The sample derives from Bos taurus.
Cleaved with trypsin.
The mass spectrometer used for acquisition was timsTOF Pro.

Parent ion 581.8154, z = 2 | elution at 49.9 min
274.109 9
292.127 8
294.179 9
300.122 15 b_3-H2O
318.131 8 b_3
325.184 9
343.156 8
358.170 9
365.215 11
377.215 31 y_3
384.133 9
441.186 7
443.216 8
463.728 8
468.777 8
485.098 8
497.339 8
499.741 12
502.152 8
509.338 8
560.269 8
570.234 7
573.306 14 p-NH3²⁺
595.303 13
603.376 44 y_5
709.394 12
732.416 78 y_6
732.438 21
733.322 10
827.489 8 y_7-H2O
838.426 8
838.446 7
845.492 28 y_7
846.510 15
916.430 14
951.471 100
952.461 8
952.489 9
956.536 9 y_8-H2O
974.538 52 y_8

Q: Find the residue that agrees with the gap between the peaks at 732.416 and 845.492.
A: gap=113.076; residue=leucine or isoleucine (L/I); residue mass=113.084

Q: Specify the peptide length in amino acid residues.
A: 10 residues long.

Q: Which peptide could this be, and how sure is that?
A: STEIELLTTR
Probability correct: 0.99

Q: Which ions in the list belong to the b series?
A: b3.